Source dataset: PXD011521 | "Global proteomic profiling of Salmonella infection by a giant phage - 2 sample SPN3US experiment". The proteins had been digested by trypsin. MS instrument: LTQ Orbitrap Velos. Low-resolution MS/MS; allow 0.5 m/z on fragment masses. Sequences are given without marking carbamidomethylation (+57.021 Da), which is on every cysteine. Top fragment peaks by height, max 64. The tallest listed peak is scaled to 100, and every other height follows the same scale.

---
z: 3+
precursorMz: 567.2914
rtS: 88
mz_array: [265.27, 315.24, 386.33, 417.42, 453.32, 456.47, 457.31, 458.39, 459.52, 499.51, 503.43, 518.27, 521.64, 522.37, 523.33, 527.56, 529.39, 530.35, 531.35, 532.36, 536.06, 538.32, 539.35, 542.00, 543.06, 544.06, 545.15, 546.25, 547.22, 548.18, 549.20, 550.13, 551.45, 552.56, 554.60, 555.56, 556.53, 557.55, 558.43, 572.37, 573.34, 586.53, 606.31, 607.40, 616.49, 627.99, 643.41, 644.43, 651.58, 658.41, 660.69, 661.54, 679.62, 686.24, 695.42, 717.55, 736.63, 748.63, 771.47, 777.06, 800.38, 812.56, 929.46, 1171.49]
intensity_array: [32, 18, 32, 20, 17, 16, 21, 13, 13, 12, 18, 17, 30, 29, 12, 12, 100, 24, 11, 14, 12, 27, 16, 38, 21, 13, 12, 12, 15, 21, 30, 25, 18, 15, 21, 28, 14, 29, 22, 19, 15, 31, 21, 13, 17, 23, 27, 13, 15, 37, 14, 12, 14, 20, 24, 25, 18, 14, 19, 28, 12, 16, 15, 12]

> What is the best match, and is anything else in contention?
FYAAIESFLEPAVSR
How sure: 0.99

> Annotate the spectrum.
529.39 y5
265.27 y5^2
658.41 y6
771.47 y7
386.33 y7^2
503.43 y9^2
777.06 y14^2
453.32 b4
929.46 b8
1171.49 b10
586.53 b10^2
456.47 b8-H2O^2
695.42 b6 or y13^2
530.35 y5 iso1

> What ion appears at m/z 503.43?
It is y9^2 at m/z 503.43: the last 9 residues (SFLEPAVSR), charge 2+.

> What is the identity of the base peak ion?
m/z 529.39 = y5; the last 5 residues (PAVSR), charge 1+.